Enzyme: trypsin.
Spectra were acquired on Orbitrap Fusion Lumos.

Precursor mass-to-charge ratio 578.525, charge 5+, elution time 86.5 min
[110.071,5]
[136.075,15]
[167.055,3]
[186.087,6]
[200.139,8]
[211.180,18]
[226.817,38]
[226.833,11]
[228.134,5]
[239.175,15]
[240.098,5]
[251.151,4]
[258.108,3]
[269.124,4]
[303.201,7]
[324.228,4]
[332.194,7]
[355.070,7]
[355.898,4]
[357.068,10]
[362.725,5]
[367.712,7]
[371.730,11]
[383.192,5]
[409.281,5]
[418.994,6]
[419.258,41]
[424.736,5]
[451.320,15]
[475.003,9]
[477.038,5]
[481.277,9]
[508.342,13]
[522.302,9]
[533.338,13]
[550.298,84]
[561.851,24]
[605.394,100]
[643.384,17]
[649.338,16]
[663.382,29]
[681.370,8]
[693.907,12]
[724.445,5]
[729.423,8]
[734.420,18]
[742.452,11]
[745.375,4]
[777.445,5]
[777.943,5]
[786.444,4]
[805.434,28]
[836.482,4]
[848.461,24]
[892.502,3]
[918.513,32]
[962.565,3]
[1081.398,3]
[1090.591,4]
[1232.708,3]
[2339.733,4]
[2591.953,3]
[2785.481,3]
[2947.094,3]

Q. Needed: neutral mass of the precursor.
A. 2887.589 Da. Working: subtract the proton mass 1.00728 from the m/z, then multiply by 5.

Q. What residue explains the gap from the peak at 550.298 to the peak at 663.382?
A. The distance between the peaks is 113.084, which fits the residue mass of leucine or isoleucine (L/I), 113.084.

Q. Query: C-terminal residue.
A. The residue is lysine (K).

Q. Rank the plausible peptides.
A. (+304.21)-NMLANLEQVNATYGPLLHPGK(+304.21)
Confidence in the match: secure, 99%
Other contenders: none found

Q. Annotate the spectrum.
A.
451.320,y1
508.342,y2
605.394,y3
303.201,y3++
742.452,y4
371.730,y4++
533.338,y7++
355.898,y7+++
561.851,y8++
643.384,y9++
693.907,y10++
729.423,y11++
786.444,y12++
419.258,b1
550.298,b2
663.382,b3
734.420,b4
848.461,b5
1090.591,b7
724.445,y4-H2O
777.445,y12-H2O++
522.302,a2
186.087,int. AN
200.139,int. NL-CO
228.134,int. NL
240.098,int. EQ-H2O
251.151,int. LH
258.108,int. EQ
324.228,int. PLL
110.071,imm. H
136.075,imm. Y
777.943,y12-H2O++ isotope

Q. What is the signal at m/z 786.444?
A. You are looking at y12++ at m/z 786.444, which corresponds to the last 12 residues (NATYGPLLHPGK), charge 2+.

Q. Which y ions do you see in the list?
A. y1, y2, y3, y4, y7, y8, y9, y10, y11 and y12.

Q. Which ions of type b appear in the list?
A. b1, b2, b3, b4, b5 and b7.

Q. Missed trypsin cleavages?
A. Zero.